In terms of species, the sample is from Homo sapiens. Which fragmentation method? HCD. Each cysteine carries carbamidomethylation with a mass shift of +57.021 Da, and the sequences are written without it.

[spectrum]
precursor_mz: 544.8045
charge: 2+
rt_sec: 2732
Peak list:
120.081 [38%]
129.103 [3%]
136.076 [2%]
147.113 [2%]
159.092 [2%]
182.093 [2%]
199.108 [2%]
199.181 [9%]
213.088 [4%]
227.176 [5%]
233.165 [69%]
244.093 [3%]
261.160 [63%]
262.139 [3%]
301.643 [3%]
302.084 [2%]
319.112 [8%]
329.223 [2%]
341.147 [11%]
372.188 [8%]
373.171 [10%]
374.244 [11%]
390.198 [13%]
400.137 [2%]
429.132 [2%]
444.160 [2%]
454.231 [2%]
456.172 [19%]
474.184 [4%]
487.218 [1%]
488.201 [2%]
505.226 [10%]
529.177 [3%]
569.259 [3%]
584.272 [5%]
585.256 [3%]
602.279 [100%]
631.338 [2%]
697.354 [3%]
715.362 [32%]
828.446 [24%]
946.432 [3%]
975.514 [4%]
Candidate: LFILPDQDK
Reliability: high, 99%
Mods: none
Chemical formula: C51H81N11O15
Theoretical neutral mass: 1087.5914 Da
Mass error: +2.8 ppm
Bond coverage: 8 of 8
Protein: Alpha-1-antichymotrypsin (SERPINA3, P01011)
Fragment annotation:
ion	m/z
y1	147.11
y2	262.14
y3	390.20
y4	505.23
y5	602.28
y5^2+	301.64
y6	715.36
y7	828.45
y8	975.51
b2	261.16
b3	374.24
y1-H2O	129.10
y3-H2O	372.19
y3-NH3	373.17
y4-H2O	487.22
y4-NH3	488.20
y5-H2O	584.27
y5-NH3	585.26
y6-H2O	697.35
a2	233.17
internal-IL-CO	199.18
internal-PD	213.09
internal-IL	227.18
internal-DQ	244.09
internal-PDQ	341.15
internal-LPDQ	454.23
internal-PDQD	456.17
imm(F)	120.08